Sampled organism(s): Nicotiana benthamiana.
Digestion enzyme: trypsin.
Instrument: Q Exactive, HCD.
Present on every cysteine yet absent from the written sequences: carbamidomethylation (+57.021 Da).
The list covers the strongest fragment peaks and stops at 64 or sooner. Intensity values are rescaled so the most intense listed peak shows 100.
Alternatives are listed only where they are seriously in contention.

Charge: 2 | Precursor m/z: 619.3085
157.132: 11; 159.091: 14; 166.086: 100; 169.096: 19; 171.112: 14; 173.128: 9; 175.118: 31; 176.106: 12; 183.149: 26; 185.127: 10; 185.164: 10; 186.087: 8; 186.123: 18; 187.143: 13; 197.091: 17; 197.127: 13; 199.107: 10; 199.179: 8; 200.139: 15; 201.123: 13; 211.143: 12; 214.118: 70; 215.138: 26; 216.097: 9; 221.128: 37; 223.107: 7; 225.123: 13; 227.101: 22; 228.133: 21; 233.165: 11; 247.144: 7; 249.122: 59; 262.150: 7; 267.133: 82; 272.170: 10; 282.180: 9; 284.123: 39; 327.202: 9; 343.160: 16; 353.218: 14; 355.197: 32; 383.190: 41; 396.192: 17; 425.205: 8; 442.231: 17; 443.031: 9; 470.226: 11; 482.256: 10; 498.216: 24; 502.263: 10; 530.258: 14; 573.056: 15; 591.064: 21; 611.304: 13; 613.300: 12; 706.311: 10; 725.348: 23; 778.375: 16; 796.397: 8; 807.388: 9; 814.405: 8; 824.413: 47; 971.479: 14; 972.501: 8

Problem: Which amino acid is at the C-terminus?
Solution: Phenylalanine (F)

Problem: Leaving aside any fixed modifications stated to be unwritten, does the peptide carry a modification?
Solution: None.

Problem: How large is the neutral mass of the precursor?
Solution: 1236.602 Da, which is the difference m/z − 1.00728 multiplied by 2.

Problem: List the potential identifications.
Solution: VNLDPEGVFTF
Certainty: 99%

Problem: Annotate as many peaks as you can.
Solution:
y1: 166.086
y2: 267.133
b2: 214.118
y2-H2O: 249.122
b8: 824.413
internal PEGV: 383.190
internal PEG: 284.123
b7: 725.348
internal PE: 227.101
internal NL: 228.133
a2: 186.123
y3-H2O: 396.192
b4: 442.231
b2-NH3: 197.091
y7-H2O: 778.375
internal NLD: 343.160
internal NL-CO: 200.139
internal PEGVF: 530.258
b9: 971.479
internal PE-CO: 199.107
b8-NH3: 807.388
b3: 327.202
b4-NH3: 425.205
internal VF: 247.144

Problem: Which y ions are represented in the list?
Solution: y1 and y2.

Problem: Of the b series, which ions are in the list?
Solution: b2, b3, b4, b7, b8 and b9.

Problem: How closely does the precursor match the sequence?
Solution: theoretical_mz=619.3086; error=-0.2 ppm.